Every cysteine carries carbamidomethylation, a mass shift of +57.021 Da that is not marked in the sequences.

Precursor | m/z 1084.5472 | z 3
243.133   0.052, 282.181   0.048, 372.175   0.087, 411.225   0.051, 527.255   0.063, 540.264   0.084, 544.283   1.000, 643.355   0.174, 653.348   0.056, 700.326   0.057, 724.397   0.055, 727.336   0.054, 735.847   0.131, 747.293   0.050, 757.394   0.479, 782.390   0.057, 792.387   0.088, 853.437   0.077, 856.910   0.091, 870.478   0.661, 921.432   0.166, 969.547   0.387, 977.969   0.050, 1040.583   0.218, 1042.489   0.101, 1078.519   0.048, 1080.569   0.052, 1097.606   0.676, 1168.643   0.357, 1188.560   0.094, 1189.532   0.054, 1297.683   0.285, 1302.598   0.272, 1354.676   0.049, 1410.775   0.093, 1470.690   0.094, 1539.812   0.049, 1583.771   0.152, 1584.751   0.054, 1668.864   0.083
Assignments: 544.283 is y6; 643.355 is y7; 757.394 is y8; 870.478 is y9; 969.547 is y10; 1040.583 is y11; 1097.606 is y12; 1168.643 is y13; 1297.683 is y14; 1410.775 is y15; 1539.812 is y16; 1668.864 is y17; 747.293 is b7; 1188.560 is b11; 1302.598 is b12; 700.326 is b13(2+); 1470.690 is b14; 735.847 is b14(2+); 1583.771 is b15; 792.387 is b15(2+); 856.910 is b16(2+); 921.432 is b17(2+); 977.969 is b18(2+); 1042.489 is b19(2+); 1354.676 is b26(2+); 527.255 is y6-NH3; 1080.569 is y12-NH3; 727.336 is b14-NH3(2+); 243.133 is internal IE; 282.181 is internal PAI; 372.175 is internal IEE; 411.225 is internal PAIE; 540.264 is internal PAIEE; 653.348 is internal PAIEEL
Proposed peptides:
- LGCSVDDLKEANPAIEELEAGAVLNVPGGASR - secure, 99%
Mods: only the fixed ones
Mass error: +1.8 ppm
Cleavages seen: 17 of 31
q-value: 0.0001
Order not shown by the fragments: L1-D7, L8-A11, P27-R32

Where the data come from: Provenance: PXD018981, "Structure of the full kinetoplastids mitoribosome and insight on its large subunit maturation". Organisms in this study: Leishmania tarentolae and Trypanosoma cruzi cruzi. The enzyme used for digestion was trypsin. Instrument for these spectra: Q Exactive.